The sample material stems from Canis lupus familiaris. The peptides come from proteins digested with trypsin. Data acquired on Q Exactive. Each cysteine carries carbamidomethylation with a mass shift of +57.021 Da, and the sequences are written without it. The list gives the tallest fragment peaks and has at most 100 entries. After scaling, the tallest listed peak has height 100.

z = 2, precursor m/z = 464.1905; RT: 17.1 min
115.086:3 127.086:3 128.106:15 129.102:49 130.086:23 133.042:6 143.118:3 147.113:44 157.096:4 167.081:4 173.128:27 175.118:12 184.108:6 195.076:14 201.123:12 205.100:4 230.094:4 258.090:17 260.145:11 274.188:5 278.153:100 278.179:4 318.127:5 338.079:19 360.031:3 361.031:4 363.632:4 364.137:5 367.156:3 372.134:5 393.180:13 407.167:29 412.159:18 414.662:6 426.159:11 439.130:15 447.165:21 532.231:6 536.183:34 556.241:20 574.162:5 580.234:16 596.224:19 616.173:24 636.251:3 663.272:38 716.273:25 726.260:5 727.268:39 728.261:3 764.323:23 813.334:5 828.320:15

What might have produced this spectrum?
NPCYDMK (confidence 0.99)

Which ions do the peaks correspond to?
278.153 (y2); 129.102 (y1-H2O); 147.113 (y1); 536.183 (internal PCYD); 407.167 (y6++); 716.273 (y5); 130.086 (y1-NH3); 556.241 (y4); 439.130 (internal CYD); 195.076 (b2-NH3); 393.180 (y3); 260.145 (y2-H2O); 184.108 (a2); 133.042 (imm C(cam)); 813.334 (y6); 372.134 (b3)

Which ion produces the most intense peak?
m/z 278.153 is labelled y2, which refers to the last 2 residues (MK), charge 1+.

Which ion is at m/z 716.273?
For m/z 716.273, the assignment is y5: the last 5 residues (CYDMK), charge 1+.

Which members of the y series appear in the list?
y1, y2, y3, y4, y5 and y6.